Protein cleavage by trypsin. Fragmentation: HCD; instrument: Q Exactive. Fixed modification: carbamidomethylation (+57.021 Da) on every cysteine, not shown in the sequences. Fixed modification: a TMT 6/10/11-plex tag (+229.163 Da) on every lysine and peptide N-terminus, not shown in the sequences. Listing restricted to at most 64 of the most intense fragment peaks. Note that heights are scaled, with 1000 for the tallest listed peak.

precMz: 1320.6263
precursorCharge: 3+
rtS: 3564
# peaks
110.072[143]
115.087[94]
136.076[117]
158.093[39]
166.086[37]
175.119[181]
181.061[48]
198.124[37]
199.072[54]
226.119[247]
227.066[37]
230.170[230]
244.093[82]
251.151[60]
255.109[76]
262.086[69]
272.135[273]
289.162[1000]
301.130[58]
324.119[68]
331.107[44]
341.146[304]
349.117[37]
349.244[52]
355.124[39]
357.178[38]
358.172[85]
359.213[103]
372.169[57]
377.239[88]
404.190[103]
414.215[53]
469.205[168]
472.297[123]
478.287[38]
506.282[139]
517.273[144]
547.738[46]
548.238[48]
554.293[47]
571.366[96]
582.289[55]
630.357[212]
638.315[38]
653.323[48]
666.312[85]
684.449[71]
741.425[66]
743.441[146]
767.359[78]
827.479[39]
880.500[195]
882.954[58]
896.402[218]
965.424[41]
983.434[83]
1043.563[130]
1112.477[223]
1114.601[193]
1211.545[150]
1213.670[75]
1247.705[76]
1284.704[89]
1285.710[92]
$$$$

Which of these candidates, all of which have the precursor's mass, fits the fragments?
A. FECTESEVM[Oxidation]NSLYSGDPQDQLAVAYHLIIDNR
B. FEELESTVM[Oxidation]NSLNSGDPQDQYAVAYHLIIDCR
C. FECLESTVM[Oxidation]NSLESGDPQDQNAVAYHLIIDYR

Final answer: A, FECTESEVM[Oxidation]NSLYSGDPQDQLAVAYHLIIDNR.

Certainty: 0.99
Interpreted peaks:
110.07	immonium H
136.08	immonium Y
158.09	y1-NH3
175.12	y1
198.12	internal-PQ-CO
226.12	internal-PQ
230.17	cleaved tag
244.09	internal-QD
251.15	internal-HL
262.09	internal-CT
272.14	y2-NH3
289.16	y2
301.13	internal-YH
331.11	internal-M[Oxidation]NS-H2O
341.15	internal-DPQ
349.12	internal-M[Oxidation]NS
349.24	a1
357.18	internal-DQL
372.17	internal-AYH
377.24	b1
404.19	y3
414.22	internal-YHL
469.21	internal-PQDQ
478.29	a2
506.28	b2
517.27	y4
582.29	internal-PQDQL
630.36	y5
638.32	a3
653.32	internal-PQDQLA
666.31	b3
743.44	y6
767.36	b4
880.50	y7
896.40	b5
965.42	b6-H2O
983.43	b6
1043.56	y8
1112.48	b7
1114.60	y9
1211.55	b8
1213.67	y10
1284.70	y11
1285.71	y11 isotope